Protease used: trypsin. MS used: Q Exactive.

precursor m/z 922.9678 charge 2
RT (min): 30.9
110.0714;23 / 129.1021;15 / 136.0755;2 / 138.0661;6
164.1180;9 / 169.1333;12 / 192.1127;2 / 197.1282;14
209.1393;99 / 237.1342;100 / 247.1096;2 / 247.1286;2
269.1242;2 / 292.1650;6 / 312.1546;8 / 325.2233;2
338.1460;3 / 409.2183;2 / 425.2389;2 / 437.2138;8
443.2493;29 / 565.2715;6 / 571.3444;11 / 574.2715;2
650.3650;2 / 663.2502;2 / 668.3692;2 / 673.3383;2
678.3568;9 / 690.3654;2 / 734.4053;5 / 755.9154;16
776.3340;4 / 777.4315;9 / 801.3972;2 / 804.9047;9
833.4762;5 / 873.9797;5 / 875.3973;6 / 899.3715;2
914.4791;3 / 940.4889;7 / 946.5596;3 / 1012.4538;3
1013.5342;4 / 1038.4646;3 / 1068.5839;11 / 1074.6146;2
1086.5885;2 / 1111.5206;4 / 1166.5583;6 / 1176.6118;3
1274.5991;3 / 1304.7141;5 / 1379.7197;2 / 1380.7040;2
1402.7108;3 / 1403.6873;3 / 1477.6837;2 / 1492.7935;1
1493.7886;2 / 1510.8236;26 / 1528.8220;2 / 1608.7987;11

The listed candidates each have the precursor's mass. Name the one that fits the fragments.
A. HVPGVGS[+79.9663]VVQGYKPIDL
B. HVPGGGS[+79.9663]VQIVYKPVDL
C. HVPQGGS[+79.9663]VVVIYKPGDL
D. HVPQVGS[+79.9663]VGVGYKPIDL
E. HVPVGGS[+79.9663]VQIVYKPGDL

Final answer: B, HVPGGGS[+79.9663]VQIVYKPVDL.

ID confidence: almost certain
Marked peaks: 110.07 -> imm(H); 136.08 -> imm(Y); 169.13 -> internal-VP-CO; 197.13 -> internal-VP; 209.14 -> a2; 237.13 -> b2; 247.13 -> y2; 269.12 -> internal-PGGG; 292.17 -> internal-YK; 312.15 -> internal-PVD; 325.22 -> internal-KPV; 425.24 -> y4-H2O; 443.25 -> y4; 571.34 -> y5; 574.27 -> b7-H3PO4; 650.37 -> y12-H3PO4++; 673.34 -> b8-H3PO4; 734.41 -> y6; 755.92 -> y15-H3PO4++; 801.40 -> b9-H3PO4; 804.90 -> y15++; 833.48 -> y7; 873.98 -> p-H3PO4++; 899.37 -> b9; 914.48 -> b10-H3PO4; 946.56 -> y8; 1012.45 -> b10; 1074.61 -> y9; 1111.52 -> b11; 1176.61 -> b12-H3PO4; 1274.60 -> b12; 1304.71 -> b13-H3PO4; 1510.82 -> y15-H3PO4; 1608.80 -> y15